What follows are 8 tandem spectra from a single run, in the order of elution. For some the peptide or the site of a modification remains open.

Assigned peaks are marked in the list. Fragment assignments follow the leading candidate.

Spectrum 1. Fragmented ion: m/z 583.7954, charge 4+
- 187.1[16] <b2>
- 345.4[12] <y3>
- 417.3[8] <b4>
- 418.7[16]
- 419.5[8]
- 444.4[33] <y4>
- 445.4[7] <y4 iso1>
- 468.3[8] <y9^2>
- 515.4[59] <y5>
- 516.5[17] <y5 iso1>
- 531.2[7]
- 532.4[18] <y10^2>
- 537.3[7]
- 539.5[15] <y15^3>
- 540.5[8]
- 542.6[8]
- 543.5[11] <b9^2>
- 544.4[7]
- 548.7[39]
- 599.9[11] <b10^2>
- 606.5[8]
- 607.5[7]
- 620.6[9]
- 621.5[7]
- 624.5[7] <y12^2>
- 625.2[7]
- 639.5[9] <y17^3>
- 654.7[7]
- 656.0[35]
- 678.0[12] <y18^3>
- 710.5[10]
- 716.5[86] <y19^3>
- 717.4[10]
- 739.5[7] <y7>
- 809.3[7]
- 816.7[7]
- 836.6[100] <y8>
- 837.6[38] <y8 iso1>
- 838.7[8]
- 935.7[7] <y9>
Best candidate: SVDDYHGC[+71.0371]HLAKVPSHAVVAR
Probability: 0.70
Alternatives: none in contention

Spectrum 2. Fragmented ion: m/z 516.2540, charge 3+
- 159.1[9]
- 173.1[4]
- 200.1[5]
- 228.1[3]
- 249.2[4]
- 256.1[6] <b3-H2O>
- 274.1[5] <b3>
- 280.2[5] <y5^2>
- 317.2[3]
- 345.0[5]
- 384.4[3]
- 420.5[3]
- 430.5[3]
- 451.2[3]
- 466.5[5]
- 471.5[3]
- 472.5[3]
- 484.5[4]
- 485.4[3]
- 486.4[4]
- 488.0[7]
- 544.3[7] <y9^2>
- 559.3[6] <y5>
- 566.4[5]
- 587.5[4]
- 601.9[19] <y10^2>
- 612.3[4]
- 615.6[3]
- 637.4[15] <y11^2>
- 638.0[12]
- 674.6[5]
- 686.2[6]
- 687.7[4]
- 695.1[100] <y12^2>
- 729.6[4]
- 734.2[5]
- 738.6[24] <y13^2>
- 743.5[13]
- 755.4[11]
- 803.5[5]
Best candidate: ASDADLNWN[+0.9840]NLKGK
Probability: 0.90
Alternatives: none in contention
PTMs: deamidation on N9 | Molecular formula: C66H103N19O24 | Intensity explained: 54% | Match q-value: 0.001

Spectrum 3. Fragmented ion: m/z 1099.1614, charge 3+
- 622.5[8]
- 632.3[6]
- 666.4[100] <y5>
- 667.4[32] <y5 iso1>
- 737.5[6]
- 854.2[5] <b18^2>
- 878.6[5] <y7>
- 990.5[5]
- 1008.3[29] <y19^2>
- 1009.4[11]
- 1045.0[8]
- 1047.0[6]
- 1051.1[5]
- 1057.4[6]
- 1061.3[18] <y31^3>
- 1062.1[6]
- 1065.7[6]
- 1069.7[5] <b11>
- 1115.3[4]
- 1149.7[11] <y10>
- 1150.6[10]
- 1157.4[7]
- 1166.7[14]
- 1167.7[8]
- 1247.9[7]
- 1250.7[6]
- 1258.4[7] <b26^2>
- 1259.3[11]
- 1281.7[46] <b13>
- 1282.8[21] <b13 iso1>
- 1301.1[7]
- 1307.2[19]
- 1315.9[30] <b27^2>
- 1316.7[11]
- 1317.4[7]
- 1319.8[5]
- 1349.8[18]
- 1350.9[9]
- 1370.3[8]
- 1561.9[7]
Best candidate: N[+0.9840]TGSSGSSSFRPDSSGHGGNIRPSSPDWGTFR
Probability: 0.45
Alternatives: NTGSSGSSSFRPDSSGHGGN[+0.9840]IRPSSPDWGTFR, probability 0.20
The peaks do not settle the modification site.

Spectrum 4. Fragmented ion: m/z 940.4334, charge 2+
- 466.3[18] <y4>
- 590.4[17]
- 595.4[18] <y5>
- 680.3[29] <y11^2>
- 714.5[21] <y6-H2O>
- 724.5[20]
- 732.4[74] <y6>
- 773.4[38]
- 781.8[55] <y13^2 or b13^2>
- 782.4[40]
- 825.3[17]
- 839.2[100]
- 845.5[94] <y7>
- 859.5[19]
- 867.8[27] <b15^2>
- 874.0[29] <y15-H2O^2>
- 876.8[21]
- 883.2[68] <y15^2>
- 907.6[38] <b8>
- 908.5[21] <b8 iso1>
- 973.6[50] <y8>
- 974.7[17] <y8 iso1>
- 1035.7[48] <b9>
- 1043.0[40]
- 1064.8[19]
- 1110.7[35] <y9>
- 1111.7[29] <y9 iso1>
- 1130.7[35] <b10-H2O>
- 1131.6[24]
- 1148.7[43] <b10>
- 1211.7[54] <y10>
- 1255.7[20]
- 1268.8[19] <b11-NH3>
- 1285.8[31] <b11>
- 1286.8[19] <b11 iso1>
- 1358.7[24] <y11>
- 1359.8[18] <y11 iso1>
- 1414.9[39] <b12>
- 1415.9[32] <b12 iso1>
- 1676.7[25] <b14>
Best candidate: N[+0.9840]SDGFFTHKLHEFDGK
Probability: 0.95
Alternatives: none in contention
PTMs: deamidation on N1 | Molecular formula: C85H118N22O27 | Intensity explained: 73% | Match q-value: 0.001

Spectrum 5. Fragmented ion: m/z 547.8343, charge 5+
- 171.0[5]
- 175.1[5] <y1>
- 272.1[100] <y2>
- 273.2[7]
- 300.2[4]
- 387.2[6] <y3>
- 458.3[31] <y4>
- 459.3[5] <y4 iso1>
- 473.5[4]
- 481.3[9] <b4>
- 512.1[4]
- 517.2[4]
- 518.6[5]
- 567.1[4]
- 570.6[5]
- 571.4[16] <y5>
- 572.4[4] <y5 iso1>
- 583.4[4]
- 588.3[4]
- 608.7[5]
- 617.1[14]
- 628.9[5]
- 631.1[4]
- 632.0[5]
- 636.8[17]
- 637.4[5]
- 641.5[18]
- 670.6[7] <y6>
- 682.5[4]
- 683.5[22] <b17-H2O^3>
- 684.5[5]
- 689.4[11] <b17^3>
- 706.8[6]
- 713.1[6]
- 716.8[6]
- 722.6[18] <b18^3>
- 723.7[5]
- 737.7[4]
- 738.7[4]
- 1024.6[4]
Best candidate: HNNDSQHIWESDSNEFSVIADPR plus a calcium ion in place of two protons (+37.947 Da), site not determined
Probability: 0.90
Alternatives: none in contention

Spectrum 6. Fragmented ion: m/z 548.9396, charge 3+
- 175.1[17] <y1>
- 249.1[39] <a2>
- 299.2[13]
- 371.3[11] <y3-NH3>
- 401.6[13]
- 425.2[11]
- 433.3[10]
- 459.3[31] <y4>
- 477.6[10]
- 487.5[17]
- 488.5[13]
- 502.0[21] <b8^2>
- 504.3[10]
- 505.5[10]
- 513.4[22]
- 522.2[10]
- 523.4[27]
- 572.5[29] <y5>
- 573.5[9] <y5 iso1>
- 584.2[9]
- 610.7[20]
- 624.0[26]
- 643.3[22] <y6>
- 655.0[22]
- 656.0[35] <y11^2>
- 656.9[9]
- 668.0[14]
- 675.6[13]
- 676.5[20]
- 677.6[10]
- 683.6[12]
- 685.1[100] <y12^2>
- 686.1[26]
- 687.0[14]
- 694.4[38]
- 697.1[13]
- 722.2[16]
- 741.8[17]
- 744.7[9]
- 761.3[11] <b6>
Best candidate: YLGPEYLQAIANVR with a calcium ion in place of two protons (+37.947 Da) (unlocalised)
Probability: 0.90
Alternatives: none in contention

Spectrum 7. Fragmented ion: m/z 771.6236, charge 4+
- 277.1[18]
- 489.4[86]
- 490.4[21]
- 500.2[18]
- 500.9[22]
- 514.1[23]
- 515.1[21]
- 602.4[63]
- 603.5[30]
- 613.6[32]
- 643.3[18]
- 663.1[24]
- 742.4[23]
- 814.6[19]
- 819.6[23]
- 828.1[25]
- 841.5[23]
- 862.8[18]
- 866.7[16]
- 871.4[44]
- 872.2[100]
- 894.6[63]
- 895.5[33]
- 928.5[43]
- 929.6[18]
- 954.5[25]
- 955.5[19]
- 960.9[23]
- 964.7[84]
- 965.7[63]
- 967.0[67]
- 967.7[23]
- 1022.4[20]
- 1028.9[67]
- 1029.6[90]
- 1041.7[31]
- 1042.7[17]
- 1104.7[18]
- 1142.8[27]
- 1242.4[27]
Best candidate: not identified

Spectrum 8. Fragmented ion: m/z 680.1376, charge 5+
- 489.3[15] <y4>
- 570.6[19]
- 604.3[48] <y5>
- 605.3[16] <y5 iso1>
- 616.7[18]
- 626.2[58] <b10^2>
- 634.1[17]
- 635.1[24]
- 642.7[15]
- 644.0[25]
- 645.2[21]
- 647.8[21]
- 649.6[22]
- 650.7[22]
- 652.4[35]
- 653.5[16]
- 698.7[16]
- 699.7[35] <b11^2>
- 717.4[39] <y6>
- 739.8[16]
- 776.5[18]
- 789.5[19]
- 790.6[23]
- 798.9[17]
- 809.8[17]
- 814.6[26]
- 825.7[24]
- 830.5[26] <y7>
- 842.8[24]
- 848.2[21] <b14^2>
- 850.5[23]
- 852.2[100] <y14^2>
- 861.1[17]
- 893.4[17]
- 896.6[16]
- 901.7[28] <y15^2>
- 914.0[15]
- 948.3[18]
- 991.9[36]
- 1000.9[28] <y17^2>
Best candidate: LKNVDKEFYLFPTVFDENESLLLDDNIK and a calcium ion in place of two protons (+37.947 Da), position not fixed by the fragments
Probability: 0.40
Alternatives: none in contention

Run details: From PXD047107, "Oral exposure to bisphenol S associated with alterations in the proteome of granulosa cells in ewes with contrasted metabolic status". This sample is of Ovis aries origin. The study examines how chronic oral bisphenol S exposure (0 or 50 µg/kg/day) affects the granulosa cell proteome of ewes on restricted or well-fed diets, in a 2x2 design with 4 pooled biological replicates per group. The sample: strain: Ile-de-France; material: granulosa cells from preovulatory follicles; fraction: gel band 1. The digest was prepared with trypsin. Instrument = LTQ Orbitrap Velos. Fragment m/z values are accurate only to about 0.5.